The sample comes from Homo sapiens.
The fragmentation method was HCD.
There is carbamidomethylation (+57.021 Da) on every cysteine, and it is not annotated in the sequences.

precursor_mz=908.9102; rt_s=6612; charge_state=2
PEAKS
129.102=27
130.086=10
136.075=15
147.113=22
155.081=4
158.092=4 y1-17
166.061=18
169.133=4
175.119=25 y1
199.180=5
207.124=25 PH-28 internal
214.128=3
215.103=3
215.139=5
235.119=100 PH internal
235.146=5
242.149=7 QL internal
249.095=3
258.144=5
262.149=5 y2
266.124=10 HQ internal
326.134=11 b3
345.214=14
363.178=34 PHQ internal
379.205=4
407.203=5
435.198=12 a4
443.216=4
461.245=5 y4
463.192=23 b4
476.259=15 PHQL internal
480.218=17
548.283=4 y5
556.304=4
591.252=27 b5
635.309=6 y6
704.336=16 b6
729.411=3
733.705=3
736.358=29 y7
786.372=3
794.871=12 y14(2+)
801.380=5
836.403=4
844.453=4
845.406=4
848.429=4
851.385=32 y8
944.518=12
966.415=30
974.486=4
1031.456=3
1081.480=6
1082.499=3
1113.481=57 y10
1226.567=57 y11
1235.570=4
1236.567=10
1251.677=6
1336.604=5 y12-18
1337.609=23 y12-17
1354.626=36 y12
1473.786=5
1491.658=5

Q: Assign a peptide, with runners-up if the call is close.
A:
* [Acetyl]-ADPHQLFDDTSSAQSR (prob. 99%)

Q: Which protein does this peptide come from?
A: Protein YIF1B (YIF1B, Q5BJH7), residues 33 to 48.